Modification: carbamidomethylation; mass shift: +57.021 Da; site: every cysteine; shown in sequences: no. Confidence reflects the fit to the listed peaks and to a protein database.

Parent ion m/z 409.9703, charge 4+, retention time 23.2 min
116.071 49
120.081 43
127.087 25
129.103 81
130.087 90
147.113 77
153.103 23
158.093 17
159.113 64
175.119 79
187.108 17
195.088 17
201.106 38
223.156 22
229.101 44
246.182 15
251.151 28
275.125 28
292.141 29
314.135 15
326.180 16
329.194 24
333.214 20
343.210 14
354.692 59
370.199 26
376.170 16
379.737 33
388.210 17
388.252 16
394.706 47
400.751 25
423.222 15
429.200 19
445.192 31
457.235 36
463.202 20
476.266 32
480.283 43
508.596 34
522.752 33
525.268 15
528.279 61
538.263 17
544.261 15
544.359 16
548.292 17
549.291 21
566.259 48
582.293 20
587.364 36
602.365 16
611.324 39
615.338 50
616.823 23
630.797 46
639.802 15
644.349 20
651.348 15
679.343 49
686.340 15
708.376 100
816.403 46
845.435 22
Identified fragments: 147.113 -> y(1) +K; 246.182 -> y(2) +V; 333.214 -> y(3) +S; 480.283 -> y(4) +F; 611.324 -> y(5) +M; 708.376 -> y(6) +P; 354.692 -> y(6)++; 845.435 -> y(7) +H; 423.222 -> y(7)++; 548.292 -> y(9)++ +HI; 616.823 -> y(10)++ +H; 457.235 -> y(11)+++ +H; 508.596 -> y(13)+++ +PG; 679.343 -> b(6); 129.103 -> y(1)-H2O; 130.087 -> y(1)-NH3; 651.348 -> a(6); 292.141 -> internal-PGH; 376.170 -> internal-PMF; 388.210 -> internal-HHI; 429.200 -> internal-PGHH; 463.202 -> internal-PMFS; 525.268 -> internal-HHHI; 566.259 -> internal-PGHHH; 120.081 -> immonium F
Likeliest peptide: LPGHHHIHPMFSVK
ID confidence: 99%
Runners-up: none in contention
Modifications: none
Explained intensity: 45%
Bond coverage: 12 of 13
From protein: Ammonia monooxygenase, subunit B (amoB, A0A0S4KWM9)
Location: 133-146
Protein's organism: Candidatus Nitrospira
Observed mass: 1635.852 Da
Residues the ladder does not order: P2-G3

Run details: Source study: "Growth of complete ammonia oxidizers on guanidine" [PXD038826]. The specimen is from Candidatus Nitrospira inopinata. Proteins were proteolysed with trypsin. Tandem mass spectra were obtained on Q Exactive HF by means of HCD fragmentation.